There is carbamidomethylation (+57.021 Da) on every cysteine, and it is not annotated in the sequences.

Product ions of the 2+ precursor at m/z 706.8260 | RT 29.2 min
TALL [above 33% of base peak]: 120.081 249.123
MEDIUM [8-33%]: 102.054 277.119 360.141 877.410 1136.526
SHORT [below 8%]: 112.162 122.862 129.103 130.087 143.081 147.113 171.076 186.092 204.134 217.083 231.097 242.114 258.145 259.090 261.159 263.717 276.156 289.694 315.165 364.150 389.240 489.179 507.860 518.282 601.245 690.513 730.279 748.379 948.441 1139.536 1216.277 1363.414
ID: FESTAETEEIEK [near certain]
Error: +1.4 ppm
Explained intensity: 83%
Precursor neutral mass: 1411.637 Da
Order not fixed by the main ion series: F1-E2, T7-E8
Annotated peaks: y1 (147.11) | y2 (276.16) | y3 (389.24) | y4 (518.28) | y6 (748.38) | y7 (877.41) | y8 (948.44) | y10 (1136.53) | b2 (277.12) | b3 (364.15) | y1-H2O (129.10) | y1-NH3 (130.09) | y2-H2O (258.15) | a2 (249.12) | internal ES (217.08) | internal ET (231.10) | internal EE (259.09) | internal ETE (360.14) | imm E (102.05) | imm F (120.08)

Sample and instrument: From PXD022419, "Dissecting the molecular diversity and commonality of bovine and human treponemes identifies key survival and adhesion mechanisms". The sample: organism: Treponema pedis; material: cell pellet. Proteins were digested with trypsin. Spectra from Q Exactive.